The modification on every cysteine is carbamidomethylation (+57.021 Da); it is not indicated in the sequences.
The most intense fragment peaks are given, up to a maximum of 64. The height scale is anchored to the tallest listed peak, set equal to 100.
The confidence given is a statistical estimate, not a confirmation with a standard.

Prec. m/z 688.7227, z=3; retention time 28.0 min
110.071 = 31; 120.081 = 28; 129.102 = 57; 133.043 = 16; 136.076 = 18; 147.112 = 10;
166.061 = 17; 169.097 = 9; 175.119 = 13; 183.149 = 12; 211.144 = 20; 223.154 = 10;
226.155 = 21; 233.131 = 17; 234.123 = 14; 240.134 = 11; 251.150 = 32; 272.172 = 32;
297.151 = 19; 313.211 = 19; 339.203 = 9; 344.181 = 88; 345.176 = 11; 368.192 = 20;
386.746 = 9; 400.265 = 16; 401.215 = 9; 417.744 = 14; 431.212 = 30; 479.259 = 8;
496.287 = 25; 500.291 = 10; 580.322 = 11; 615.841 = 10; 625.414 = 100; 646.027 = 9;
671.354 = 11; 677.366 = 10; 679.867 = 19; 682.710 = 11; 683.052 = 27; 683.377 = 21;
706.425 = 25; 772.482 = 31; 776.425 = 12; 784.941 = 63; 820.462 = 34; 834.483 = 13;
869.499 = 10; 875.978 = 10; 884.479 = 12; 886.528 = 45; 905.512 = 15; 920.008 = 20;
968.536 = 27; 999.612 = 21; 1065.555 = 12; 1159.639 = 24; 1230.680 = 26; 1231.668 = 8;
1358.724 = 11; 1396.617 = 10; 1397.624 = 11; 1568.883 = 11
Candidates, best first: {"KPAQAPIQACLNFPKKPR": 0.99}
Modifications: only the fixed ones
Monoisotopic mass: 2063.1462 Da
Matched intensity: 67%
Bond coverage: 15 of 17
Measured neutral mass: 2063.146 Da
Annotated peaks:
  120.081 imm F
  133.043 imm C(cam)
  169.097 int(PA)
  175.119 y1
  183.149 int(PI-CO)
  211.144 int(PI)
  226.155 b2
  240.134 b5-NH3++
  272.172 y2
  313.211 y5++
  339.203 int(PIQ)
  368.192 int(PAQA)
  386.746 y6++
  400.265 y3
  417.744 b8++
  479.259 b5-NH3
  496.287 b5
  580.322 y9++
  615.841 y10++
  625.414 y5
  646.027 y17+++
  671.354 y11-NH3++
  679.867 y11++
  682.710 p-H2O+++
  683.052 p-NH3+++
  706.425 b7
  772.482 y6
  776.425 y13-NH3++
  784.941 y13++
  820.462 y14++
  834.483 b8
  869.499 y7-NH3
  875.978 y15-NH3++
  884.479 y15++
  886.528 y7
  905.512 b9
  920.008 y16++
  968.536 y17++
  999.612 y8
  1065.555 b10
  1159.639 y9
  1230.680 y10
  1358.724 y11
  1568.883 y13

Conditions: Conditions of this sample: run type: standard. Note that fragmentation was by HCD. The sample consists of synthetic peptides.